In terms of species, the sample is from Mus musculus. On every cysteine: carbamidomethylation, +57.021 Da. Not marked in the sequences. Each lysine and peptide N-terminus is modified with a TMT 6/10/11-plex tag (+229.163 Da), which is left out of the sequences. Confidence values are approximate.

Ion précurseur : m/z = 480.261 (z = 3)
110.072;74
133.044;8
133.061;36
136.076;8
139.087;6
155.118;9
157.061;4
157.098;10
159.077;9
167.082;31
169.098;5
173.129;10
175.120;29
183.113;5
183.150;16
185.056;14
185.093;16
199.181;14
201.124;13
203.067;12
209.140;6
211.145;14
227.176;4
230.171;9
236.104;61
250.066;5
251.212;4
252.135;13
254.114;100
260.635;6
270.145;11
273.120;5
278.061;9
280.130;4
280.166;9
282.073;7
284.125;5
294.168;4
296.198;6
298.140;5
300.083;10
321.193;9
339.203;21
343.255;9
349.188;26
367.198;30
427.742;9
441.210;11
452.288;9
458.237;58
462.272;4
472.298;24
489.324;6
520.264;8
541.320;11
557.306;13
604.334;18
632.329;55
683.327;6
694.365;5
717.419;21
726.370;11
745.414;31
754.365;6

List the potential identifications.
  LECLHVPAN(+0.98)R	0.99

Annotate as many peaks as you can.
  110.072 imm. H
  133.044 imm. C(cam)
  175.120 y1+
  230.171 tag ion
  273.120 y2-NH3+
  284.125 int PAN(+0.98)
  343.255 b1+
  441.210 y4-NH3+
  458.237 y4+
  472.298 b2+
  557.306 y5+
  604.334 a3+
  632.329 b3+
  694.365 y6+
  717.419 a4+
  745.414 b4+

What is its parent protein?
Solute carrier family 52, riboflavin transporter, member 2 (Slc52a2, Q9D8F3), residues 170 to 179.